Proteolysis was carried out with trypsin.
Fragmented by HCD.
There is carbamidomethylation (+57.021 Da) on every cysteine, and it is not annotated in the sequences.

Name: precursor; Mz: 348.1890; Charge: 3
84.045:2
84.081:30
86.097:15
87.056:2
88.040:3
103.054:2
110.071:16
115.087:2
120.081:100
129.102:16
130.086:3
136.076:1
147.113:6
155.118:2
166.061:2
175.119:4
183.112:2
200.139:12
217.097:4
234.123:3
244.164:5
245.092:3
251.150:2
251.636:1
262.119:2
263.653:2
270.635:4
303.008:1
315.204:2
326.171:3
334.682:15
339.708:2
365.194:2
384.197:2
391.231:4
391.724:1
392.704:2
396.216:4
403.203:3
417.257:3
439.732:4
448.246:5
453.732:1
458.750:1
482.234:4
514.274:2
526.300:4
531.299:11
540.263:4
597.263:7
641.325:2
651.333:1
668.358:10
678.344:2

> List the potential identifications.
FNIHNNRK, probability 0.99

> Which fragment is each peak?
K-NH3 immonium at 84.081; L/I immonium at 86.097; N immonium at 87.056; H immonium at 110.071; F immonium at 120.081; y1-H2O at 129.102; y1-NH3 at 130.086; y1 at 147.113; a2 at 234.123; b2-NH3 at 245.092; IH internal at 251.150; b2 at 262.119; y5-NH3(2+) at 326.171; y5(2+) at 334.682; NIH internal at 365.194; y3 at 417.257; y7-NH3(2+) at 439.732; y7(2+) at 448.246; y4-NH3 at 514.274; y4 at 531.299; y5-NH3 at 651.333; y5 at 668.358

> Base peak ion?
Peak at m/z 120.081, assigned F immonium: the immonium ion of phenylalanine.

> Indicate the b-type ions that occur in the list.
b2.

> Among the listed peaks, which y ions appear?
y1, y3, y4, y5 and y7.

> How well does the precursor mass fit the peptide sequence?
Calculated m/z 348.1895 implies an error of -1.6 ppm.